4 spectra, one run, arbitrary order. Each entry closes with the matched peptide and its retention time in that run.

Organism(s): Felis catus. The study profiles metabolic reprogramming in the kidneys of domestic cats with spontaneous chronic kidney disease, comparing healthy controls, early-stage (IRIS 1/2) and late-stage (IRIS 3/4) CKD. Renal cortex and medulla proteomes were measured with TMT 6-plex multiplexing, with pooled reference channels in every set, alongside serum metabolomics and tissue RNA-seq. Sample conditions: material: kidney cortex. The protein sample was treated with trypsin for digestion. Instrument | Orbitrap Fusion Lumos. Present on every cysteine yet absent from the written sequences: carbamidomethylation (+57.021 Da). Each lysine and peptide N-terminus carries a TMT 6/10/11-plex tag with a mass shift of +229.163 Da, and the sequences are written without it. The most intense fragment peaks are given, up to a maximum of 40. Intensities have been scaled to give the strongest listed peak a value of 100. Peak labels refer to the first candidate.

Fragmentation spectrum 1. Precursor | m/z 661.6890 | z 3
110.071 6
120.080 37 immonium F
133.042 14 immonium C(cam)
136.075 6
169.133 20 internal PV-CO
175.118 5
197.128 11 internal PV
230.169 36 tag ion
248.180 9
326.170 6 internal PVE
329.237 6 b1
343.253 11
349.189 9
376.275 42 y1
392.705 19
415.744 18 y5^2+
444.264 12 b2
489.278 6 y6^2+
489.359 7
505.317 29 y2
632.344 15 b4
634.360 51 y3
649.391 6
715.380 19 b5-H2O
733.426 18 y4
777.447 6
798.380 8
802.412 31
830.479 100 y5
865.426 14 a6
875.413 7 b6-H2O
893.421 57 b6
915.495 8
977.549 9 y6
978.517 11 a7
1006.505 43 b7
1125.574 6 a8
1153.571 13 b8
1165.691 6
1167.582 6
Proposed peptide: VDSTTCLFPVEEK [0.99]
tR = 123.6 min

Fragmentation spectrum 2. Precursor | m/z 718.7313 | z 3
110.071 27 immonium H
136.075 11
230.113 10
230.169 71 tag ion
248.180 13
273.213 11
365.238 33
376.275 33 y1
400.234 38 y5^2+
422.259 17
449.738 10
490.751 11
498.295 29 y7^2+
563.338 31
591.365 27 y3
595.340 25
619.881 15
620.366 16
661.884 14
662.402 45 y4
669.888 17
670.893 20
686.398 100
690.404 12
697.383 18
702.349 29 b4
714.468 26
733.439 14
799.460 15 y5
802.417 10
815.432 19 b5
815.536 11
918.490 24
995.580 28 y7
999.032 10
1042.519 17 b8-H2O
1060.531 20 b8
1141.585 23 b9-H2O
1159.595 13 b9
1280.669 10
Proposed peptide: EEVDLTGSVPVHANTK [0.99]
tR = 66.6 min

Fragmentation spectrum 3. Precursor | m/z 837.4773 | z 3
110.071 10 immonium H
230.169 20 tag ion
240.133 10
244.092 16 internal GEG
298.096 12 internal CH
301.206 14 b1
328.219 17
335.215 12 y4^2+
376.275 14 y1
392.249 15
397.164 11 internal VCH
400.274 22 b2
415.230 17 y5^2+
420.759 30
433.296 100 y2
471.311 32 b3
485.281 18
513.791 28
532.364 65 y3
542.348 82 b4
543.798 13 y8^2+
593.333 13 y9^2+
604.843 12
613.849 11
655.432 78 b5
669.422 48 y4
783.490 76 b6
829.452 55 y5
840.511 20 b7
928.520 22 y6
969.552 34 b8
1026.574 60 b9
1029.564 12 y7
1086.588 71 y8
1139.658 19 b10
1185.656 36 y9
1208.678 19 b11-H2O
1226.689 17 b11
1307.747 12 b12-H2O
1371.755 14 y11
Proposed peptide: AVAALQGEGLSVVGTVCHVGK [0.99]
tR = 123.9 min

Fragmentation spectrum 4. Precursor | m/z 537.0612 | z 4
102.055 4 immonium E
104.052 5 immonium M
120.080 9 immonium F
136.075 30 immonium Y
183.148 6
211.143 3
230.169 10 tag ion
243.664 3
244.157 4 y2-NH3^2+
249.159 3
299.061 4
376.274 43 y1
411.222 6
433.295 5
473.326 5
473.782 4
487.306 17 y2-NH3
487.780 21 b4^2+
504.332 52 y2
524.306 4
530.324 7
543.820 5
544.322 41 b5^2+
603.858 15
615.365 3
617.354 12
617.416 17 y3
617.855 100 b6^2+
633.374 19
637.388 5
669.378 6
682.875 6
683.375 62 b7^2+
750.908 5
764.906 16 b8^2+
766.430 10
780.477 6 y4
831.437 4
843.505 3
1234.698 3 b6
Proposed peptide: KEEELFMYLQK [0.99]
tR = 127.8 min